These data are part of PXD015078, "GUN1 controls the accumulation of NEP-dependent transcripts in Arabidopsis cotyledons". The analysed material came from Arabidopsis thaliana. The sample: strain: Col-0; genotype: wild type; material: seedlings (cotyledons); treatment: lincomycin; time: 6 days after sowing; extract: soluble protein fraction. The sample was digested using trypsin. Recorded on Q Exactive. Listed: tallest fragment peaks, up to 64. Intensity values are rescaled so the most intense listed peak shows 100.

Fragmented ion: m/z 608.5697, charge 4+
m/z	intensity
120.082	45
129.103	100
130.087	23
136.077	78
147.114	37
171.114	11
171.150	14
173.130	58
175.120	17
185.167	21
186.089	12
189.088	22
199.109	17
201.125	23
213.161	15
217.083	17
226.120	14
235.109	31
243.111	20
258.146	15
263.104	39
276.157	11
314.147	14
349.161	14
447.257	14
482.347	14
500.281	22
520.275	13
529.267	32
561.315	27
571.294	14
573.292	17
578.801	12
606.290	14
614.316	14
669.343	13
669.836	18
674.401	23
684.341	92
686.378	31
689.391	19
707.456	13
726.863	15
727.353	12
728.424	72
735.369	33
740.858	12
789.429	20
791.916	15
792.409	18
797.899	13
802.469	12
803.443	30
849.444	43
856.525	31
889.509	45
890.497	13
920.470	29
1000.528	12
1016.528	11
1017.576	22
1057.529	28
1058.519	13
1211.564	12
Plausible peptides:
1. SELKDLYINQAVHMDISGNRK - 99%
Molecular formula: C104H171N31O34S
Error: +7.0 ppm
Bonds covered: 13 of 20
Order taken from the database: S1-E2, L3-D5, N9-Q10, S17-R20
Assignments:
y1-H2O 129.10
y1-NH3 130.09
Y immonium 136.08
y1 147.11
a2 189.09
b2 217.08
internal ISG 258.15
internal NQA 314.15
y9(2+) 529.27
y5 561.32
b5 573.29
y10(2+) 578.80
y11(2+) 614.32
b6-NH3 669.34
y12-NH3(2+) 669.84
y6 674.40
b6 686.38
y13-NH3(2+) 726.86
y13(2+) 735.37
y7 789.43
y14(2+) 791.92
b7 849.44
y8 920.47
y9 1057.53